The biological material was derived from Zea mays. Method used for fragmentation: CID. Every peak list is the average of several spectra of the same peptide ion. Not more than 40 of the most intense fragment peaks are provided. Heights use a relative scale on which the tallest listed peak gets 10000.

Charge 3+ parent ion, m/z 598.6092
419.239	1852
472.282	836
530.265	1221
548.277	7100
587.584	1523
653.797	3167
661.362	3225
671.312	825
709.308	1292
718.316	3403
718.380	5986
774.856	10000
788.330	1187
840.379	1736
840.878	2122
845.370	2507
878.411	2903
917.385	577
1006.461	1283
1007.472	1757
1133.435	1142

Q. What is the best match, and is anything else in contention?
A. NMLEHYQC(+57.02)GIEMIR (prob. 99%)

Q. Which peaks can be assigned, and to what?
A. y(3) +MIR at 419.24, y(4) +E at 548.28, y(5) +I at 661.36, y(6) +G at 718.38, y(7) +C(+57.02) at 878.41, y(8) +Q at 1006.46, y(10)^2+ +HY at 653.80, y(11)^2+ +E at 718.32, y(12)^2+ +L at 774.86, y(13)^2+ +M at 840.38, b(6) at 788.33, b(9) +QC(+57.02)G at 1133.44, y(4)-H2O at 530.27, y(11)-H2O^2+ at 709.31, y(13)^2+ isotope at 840.88

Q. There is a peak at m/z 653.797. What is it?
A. What appears at m/z 653.797 is y(10)^2+, namely the last 10 residues (HYQCGIEMIR), charge 2+.

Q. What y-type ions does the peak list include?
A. y3, y4, y5, y6, y7, y8, y10, y11, y12 and y13.

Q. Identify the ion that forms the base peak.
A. m/z 774.856 is assigned as y(12)^2+, that is, the last 12 residues (LEHYQCGIEMIR), charge 2+.

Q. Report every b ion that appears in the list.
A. b6 and b9.